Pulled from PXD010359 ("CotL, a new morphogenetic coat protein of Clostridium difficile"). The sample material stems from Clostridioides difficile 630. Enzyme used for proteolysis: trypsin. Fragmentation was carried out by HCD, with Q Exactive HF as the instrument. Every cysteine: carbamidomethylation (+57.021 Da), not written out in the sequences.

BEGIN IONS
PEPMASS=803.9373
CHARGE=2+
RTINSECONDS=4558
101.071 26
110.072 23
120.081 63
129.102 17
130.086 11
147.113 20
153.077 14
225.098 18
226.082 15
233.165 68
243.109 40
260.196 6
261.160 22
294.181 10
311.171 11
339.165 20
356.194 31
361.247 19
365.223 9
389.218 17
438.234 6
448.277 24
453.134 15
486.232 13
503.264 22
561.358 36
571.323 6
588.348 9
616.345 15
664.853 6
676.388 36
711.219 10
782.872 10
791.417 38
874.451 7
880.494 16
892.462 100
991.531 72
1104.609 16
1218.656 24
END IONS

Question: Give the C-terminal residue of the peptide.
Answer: K (lysine).

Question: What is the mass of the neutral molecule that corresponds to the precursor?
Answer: 1605.860 Da. Working: subtract the proton mass 1.00728 from the m/z, then multiply by 2.

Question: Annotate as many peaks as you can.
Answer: y1 = 147.113 | y2 = 260.196 | y3 = 361.247 | y4 = 448.277 | y5 = 561.358 | y6 = 676.388 | y7 = 791.417 | y8 = 892.462 | y9 = 991.531 | y10 = 1104.609 | y11 = 1218.656 | b2 = 261.160 | b3 = 389.218 | b4 = 503.264 | b5 = 616.345 | y1-H2O = 129.102 | y1-NH3 = 130.086 | y8-H2O = 874.451 | y12-H2O++ = 664.853 | b4-NH3 = 486.232 | a2 = 233.165 | a5 = 588.348 | internal-QN = 243.109 | internal-IQN = 356.194 | imm(Q) = 101.071 | imm(F) = 120.081

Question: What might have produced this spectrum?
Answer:
1. FIQNLVTN(+0.98)DISTLK | 99%

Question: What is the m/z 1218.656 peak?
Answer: mz=1218.656; ion=y11; description=the last 11 residues (NLVTNDISTLK), charge 1+

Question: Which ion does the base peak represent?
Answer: The ion y8 gives the peak at m/z 892.462; it corresponds to the last 8 residues (TNDISTLK), charge 1+.